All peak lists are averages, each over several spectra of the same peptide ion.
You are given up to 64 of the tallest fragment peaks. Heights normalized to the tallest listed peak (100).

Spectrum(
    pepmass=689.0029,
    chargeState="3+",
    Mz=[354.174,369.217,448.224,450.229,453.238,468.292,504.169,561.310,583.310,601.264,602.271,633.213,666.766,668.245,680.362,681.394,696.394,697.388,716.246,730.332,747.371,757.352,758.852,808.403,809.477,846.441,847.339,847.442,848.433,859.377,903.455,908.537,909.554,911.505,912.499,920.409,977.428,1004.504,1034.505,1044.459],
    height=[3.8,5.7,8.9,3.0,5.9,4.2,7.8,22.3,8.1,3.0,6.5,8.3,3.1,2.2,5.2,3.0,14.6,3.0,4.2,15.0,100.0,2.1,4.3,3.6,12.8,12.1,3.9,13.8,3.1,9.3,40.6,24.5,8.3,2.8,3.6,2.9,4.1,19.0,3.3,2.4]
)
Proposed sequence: IIMEDGAETTTGVGELC[Carbamidomethyl]IR [99%]
Modifications: carbamidomethylation on C17; Intensity explained: 56%; Bond coverage: 9 of 18
Labelled peaks: {"448.224": "y3", "561.310": "y4", "602.271": "b5", "730.332": "b7", "747.371": "y6", "846.441": "y7", "859.377": "b8", "903.455": "y8", "1004.504": "y9"}

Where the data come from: In terms of species, the sample is from Zea mays. MS/MS fragmentation: CID.